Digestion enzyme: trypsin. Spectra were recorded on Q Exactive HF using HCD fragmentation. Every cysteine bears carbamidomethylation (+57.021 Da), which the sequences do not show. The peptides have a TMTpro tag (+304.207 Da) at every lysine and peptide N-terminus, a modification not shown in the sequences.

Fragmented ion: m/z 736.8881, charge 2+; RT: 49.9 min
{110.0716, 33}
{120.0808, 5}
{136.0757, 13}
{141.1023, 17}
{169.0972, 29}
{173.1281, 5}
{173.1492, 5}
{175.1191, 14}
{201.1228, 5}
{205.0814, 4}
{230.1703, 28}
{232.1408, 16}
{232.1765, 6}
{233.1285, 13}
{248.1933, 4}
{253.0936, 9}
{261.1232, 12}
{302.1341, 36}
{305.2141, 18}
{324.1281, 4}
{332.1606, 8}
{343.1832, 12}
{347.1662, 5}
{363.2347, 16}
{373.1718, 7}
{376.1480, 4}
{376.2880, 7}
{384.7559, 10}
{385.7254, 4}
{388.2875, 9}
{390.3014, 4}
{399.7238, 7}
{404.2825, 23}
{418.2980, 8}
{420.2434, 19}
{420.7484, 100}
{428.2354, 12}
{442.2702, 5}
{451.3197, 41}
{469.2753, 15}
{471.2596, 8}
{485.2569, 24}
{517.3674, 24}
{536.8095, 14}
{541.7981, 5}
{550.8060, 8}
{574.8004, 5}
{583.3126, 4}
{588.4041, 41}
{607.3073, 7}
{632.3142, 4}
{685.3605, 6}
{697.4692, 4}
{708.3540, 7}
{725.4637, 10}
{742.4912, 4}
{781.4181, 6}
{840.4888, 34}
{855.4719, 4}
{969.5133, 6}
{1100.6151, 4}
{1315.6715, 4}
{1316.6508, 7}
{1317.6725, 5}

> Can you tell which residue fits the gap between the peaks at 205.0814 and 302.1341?
That is a gap of 97.0527, so it matches proline (P) (residue mass 97.0528).

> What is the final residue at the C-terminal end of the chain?
D, aspartate.

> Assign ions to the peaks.
  110.0716 Imm-H
  136.0757 Imm-Y
  141.1023 int(AP-CO)
  169.0972 int(AP)
  205.0814 y2+
  233.1285 int(PY-CO)
  253.0936 int(HD)
  261.1232 int(PY)
  302.1341 y3+
  305.2141 whole tag
  324.1281 int(AHD)
  332.1606 int(PYA)
  373.1718 y4+
  376.1480 int(DPY)
  376.2880 a1+
  404.2825 b1+
  420.7484 b5++
  469.2753 b6++
  517.3674 b2+
  541.7981 b7-H2O++
  550.8060 b7++
  588.4041 b3+
  697.4692 a4+
  725.4637 b4+
  840.4888 b5+
  1100.6151 b7+

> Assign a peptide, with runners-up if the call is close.
* VIAHDPYAPAD, very strong

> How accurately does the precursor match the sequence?
Against the calculated m/z of 736.8889, the error is -1.0 ppm.

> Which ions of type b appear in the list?
b1, b2, b3, b4, b5, b6 and b7.

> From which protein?
D-3-phosphoglycerate dehydrogenase 1, chloroplastic (PGDH1, O49485), residues 226 to 236.

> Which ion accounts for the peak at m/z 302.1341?
m/z 302.1341 corresponds to y3+, i.e. the last 3 residues (PAD), charge 1+.